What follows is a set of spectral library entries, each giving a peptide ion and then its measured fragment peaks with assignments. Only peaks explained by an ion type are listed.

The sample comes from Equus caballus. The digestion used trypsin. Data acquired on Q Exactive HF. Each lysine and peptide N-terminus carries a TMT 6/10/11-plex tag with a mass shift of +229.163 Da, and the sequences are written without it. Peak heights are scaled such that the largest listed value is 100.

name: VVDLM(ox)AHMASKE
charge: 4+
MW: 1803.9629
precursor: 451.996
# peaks
110.072 (92.6) [Imm-H]
148.060 (25.8) [y1]
181.108 (7.1) [int(AH-CO)]
209.103 (18.3) [int(AH)]
230.170 (75.8) [cleaved tag]
269.106 (4.7) [int(HM)]
301.243 (22.2) [a1]
329.238 (53.6) [b1]
340.143 (5.0) [int(AHM)]
356.138 (4.4) [int(M(ox)AH)]
428.306 (32.3) [b2]
457.241 (5.8) [y6-H2O++]
498.323 (3.3) [int(ASK-H2O)]
505.318 (9.0) [y2]
516.334 (6.2) [int(ASK)]
543.333 (100.0) [b3]
574.339 (4.8) [y3-H2O]
592.349 (6.2) [y3]
645.376 (12.7) [y4-H2O]
647.375 (4.8) [int(MASK)]
656.417 (18.5) [b4]
663.386 (17.1) [y4]
739.457 (4.4) [b5-CH4SO]
776.417 (11.1) [y5-H2O]
794.427 (6.7) [y5]
810.492 (8.2) [b6-CH4SO]
874.487 (3.9) [b6]
Probability correct: 99%